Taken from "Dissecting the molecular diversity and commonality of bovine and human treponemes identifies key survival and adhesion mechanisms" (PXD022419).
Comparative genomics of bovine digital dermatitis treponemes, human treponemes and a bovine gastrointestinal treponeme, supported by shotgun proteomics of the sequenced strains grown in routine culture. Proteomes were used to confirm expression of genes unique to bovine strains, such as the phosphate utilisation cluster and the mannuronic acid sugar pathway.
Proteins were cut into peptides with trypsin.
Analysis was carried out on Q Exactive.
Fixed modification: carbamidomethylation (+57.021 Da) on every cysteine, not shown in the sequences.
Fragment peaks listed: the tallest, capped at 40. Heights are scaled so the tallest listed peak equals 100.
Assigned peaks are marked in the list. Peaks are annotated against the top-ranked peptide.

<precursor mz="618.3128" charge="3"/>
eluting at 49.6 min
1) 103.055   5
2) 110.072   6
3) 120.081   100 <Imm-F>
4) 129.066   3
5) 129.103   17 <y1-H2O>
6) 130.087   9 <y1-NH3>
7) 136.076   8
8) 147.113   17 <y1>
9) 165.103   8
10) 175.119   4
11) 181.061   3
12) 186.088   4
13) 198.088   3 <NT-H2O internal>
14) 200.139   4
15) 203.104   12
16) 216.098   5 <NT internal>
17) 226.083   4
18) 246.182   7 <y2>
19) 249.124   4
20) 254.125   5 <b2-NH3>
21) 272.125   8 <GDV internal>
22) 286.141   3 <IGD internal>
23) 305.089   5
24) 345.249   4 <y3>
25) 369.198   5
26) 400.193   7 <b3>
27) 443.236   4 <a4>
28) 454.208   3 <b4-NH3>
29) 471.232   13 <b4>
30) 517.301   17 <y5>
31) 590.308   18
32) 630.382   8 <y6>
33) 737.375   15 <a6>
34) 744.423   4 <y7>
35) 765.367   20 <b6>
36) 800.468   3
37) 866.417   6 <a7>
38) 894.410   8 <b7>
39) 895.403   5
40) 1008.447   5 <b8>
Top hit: NREAFFENTNIGDVVK - 0.99
Chemical formula: C81H125N23O27
Precursor error: +2.7 ppm
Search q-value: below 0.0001
Measured neutral mass: 1851.917 Da
Order not fixed by the main ion series: N1-E3, G12-D13